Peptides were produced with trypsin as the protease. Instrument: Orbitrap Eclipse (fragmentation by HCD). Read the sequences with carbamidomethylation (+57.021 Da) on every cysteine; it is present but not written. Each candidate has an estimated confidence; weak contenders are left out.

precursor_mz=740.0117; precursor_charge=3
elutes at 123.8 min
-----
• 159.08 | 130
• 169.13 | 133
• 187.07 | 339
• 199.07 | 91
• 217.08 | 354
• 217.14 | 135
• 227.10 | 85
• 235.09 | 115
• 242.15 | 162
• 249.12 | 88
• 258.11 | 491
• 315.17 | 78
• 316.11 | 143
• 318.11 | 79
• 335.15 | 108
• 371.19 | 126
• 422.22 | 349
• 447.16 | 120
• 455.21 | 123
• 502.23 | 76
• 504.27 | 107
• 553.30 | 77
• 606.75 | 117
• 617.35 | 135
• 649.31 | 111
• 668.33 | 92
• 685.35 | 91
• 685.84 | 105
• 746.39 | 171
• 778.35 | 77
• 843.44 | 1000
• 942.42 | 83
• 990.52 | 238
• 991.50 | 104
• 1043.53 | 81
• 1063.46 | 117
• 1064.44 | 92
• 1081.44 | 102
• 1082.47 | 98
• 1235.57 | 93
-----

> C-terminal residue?
Lysine [K].

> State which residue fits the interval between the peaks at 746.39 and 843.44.
The interval measures 97.05 and matches proline (P), residue mass 97.05.

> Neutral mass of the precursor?
The calculation (m/z − 1.00728) × 3 returns 2217.013 Da.

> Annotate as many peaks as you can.
504.27 (y4), 617.35 (y5), 746.39 (y6), 843.44 (y7), 422.22 (y7++), 990.52 (y8), 502.23 (b4), 649.31 (b5), 778.35 (b6), 1081.44 (b9), 668.33 (y11-H2O++), 1063.46 (b9-H2O), 1064.44 (b9-NH3), 217.14 (a2), 199.07 (internal-ES-H2O), 217.08 (internal-ES), 227.10 (internal-PE), 249.12 (internal-TF), 258.11 (internal-QE), 455.21 (internal-PEID)

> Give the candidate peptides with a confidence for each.
IMQEFESDTFFPEIDLEK (confidence 99%)

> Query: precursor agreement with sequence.
Theory gives m/z 740.0135; the error is then -2.5 ppm.

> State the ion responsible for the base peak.
The peak at m/z 843.44 comes from y7, that is, the last 7 residues (PEIDLEK), charge 1+.

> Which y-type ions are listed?
y4, y5, y6, y7 and y8.